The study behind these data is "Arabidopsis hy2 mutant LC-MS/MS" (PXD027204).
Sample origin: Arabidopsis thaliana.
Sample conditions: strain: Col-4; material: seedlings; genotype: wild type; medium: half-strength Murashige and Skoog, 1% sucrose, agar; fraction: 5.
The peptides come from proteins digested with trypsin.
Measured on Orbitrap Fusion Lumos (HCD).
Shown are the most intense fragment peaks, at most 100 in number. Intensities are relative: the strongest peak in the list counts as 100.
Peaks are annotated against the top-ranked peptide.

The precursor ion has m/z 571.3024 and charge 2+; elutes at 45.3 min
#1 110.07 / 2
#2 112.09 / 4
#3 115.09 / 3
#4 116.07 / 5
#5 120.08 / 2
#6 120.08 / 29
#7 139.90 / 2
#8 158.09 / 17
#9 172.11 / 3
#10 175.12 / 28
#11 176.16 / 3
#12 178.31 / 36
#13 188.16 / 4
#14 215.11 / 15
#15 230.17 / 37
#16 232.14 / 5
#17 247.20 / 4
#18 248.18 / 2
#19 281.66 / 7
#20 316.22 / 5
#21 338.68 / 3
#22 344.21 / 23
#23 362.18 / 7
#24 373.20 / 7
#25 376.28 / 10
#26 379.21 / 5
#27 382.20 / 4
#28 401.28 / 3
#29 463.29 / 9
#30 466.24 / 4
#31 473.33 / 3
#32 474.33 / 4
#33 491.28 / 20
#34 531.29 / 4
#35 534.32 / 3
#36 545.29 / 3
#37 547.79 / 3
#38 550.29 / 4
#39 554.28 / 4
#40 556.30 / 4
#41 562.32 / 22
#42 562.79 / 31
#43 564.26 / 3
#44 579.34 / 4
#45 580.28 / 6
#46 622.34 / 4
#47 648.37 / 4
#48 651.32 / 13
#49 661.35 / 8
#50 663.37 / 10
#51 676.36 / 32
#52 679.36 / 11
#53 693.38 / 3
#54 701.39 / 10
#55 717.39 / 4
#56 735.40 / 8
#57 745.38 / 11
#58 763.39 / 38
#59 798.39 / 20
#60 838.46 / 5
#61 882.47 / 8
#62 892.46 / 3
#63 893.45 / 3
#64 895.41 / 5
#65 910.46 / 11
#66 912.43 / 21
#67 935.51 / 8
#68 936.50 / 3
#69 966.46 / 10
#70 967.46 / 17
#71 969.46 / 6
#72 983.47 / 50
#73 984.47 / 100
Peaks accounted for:
| m/z | ion |
|---|---|
| 175.12 | y1 |
| 232.14 | y2 |
| 379.21 | y3 |
| 466.24 | y4 |
| 580.28 | y5 |
| 651.32 | y6 |
| 798.39 | y7 |
| 344.21 | b1 |
| 491.28 | b2 |
| 562.32 | b3 |
| 676.36 | b4 |
| 763.39 | b5 |
| 910.46 | b6 |
| 158.09 | y1-NH3 |
| 215.11 | y2-NH3 |
| 362.18 | y3-NH3 |
| 545.29 | b3-NH3 |
| 745.38 | b5-H2O |
| 892.46 | b6-H2O |
| 316.22 | a1 |
| 463.29 | a2 |
| 534.32 | a3 |
| 648.37 | a4 |
| 735.40 | a5 |
| 882.47 | a6 |
| 562.79 | parent-NH3²⁺ |
| 112.09 | immonium R-NH3 |
| 120.08 | immonium F |
| 230.17 | whole tag |
Proposed peptide: [+229.1629]-NFANSFGR
Match confidence: high
Modifications: a TMT 6/10/11-plex tag on the N-terminus
Monoisotopic mass: 1140.5879 Da
Precursor neutral mass: 1140.590 Da
Order taken from the database: none